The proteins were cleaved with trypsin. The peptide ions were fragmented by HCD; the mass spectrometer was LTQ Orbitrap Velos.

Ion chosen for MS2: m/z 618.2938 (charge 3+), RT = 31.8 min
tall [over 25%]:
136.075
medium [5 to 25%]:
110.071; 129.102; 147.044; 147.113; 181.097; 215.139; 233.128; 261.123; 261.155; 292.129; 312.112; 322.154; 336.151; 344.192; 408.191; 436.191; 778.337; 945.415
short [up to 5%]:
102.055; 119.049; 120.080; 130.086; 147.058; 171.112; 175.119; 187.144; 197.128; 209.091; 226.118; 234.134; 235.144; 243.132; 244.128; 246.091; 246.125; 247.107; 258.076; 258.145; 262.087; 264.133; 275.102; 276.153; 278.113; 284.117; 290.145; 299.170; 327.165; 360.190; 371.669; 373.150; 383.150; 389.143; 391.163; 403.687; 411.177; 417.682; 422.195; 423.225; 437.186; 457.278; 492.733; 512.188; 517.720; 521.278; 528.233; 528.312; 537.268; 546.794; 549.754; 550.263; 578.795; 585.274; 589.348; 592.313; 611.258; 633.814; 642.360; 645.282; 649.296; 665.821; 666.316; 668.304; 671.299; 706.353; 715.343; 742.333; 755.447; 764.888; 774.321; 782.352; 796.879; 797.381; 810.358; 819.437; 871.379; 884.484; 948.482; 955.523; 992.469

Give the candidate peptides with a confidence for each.
YPYVC[Propionamide]HAELNAIM[Oxidation]NK (very likely)

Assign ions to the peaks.
Imm-Y 136.075; a2 233.128; b2 261.123; y1-H2O 129.102; y3 408.191; y2 261.155; Imm-H 110.071; y1 147.113; y3-CH4SO 344.192; int EL-CO 215.139; int C[Propionamide]H 312.112; int EL 243.132; int PYV 360.190; y6 706.353; y1-NH3 130.086; b13++ iso1 797.381; y2-NH3 244.128; y6-CH4SO 642.360; int PYVC[Propionamide]H 671.299; y11-CH4SO++ 633.814; y7 819.437; y9-CH4SO 955.523; int LNA 299.170; y10++ 578.795; b8++ 517.720; b6++ 417.682; y4 521.278; y4-CH4SO 457.278; int M[Oxidation]N 262.087; y5 592.313; y11++ 665.821; y8 948.482; y12++ 715.343; b13++ 796.879; y3-NH3 391.163; y8-CH4SO 884.484; int C[Propionamide]HA 383.150; int C[Propionamide]H-CO 284.117; y5-CH4SO 528.312; y10-CH4SO++ 546.794; int VC[Propionamide]H 411.177; int PYVC[Propionamide]HA 742.333; int C[Propionamide]HAE 512.188; Imm-E 102.055; int YVC[Propionamide] 437.186

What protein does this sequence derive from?
Deoxycytidylate deaminase (DCTD, P32321), residues 79 to 93.

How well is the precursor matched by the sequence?
We calculate m/z 618.2955, so the error is -2.8 ppm.

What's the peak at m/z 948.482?
The annotation at m/z 948.482 is y8, which stands for the last 8 residues (ELNAIMNK), charge 1+.